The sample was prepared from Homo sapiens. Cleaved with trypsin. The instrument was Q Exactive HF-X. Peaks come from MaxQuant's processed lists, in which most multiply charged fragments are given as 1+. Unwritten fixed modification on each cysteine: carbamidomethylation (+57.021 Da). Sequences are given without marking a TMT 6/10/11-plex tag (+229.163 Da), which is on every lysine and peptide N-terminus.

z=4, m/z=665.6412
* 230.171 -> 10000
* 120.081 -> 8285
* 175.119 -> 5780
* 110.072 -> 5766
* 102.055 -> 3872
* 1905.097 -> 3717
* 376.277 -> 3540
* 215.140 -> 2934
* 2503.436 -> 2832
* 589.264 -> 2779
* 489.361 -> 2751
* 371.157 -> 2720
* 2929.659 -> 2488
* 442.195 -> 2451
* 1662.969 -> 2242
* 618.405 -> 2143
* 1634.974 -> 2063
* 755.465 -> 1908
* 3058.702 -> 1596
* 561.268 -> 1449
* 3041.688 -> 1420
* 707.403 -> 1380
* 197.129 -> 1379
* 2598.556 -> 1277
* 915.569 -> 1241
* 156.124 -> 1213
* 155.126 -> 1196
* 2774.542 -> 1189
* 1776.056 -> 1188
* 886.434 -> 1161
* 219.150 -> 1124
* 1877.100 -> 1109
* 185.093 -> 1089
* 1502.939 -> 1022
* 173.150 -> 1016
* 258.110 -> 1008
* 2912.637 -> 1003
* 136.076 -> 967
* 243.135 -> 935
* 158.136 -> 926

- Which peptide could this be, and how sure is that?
  NVKDKVMCIEHEIK (almost certain, 99%)

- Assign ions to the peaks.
  376.277	y1
489.361	y2
618.405	y3
755.465	y4
915.569	b4
1502.939	b7
1662.969	b8
1776.056	b9
1905.097	b10
1634.974	a8
1877.100	a10
102.055	Imm-E
110.072	Imm-H
230.171	cleaved tag

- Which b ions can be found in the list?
  b4, b7, b8, b9 and b10.

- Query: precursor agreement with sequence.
  theoretical_mz=665.6416; error=-0.6 ppm.